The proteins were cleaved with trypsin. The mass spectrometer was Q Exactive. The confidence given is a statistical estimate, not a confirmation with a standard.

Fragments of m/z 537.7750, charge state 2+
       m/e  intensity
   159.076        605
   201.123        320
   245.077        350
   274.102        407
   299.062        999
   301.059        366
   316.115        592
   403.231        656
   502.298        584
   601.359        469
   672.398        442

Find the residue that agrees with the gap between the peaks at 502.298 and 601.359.
The match is valine (V): gap 99.061, residue mass 99.068.

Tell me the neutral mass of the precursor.
Neutral mass = 2 × (m/z − 1.00728) = 1073.535 Da.

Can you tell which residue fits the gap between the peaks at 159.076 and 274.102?
Between the peaks lies a gap of 115.026, matching aspartate (D), for which the residue mass is 115.027.

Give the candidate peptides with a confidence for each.
SADEAVVAANK [99%]

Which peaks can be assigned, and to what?
159.08 b2; 245.08 int(DE); 274.10 b3; 316.12 int(ADE); 403.23 y4; 502.30 y5; 601.36 y6; 672.40 y7

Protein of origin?
Acetyl-coa carboxylase (ACC, B5YMF5, Thalassiosira pseudonana), residues 272 to 282.

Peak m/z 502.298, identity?
The identity of the m/z 502.298 peak is y5: the last 5 residues (VAANK), charge 1+.

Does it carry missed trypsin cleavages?
None were missed.